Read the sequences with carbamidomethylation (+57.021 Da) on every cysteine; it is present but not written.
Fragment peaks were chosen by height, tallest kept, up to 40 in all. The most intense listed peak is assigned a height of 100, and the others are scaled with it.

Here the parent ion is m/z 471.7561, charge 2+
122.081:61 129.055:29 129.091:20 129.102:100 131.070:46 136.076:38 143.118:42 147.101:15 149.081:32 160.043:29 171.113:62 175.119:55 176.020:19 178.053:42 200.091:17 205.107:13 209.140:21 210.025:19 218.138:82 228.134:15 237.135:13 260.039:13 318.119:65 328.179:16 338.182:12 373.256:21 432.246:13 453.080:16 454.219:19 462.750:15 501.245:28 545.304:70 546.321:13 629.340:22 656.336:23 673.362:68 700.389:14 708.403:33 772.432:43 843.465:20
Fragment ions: 136.076 Imm-Y | 175.119 y1 | 338.182 y2 | 462.750 precursor-H2O++ | 501.245 y3 | 629.340 y4
Shortlist:
#1 EALKYYR, probability 65%
Observed mass: 941.498 Da

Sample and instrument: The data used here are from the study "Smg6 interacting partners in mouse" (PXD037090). Sample source (organism): Mus musculus. Conditions of this sample: material: testis lysate; treatment: immunoprecipitation with anti-SMG7. The protein sample was treated with trypsin for digestion. Run on LTQ Orbitrap Elite, fragmented with HCD.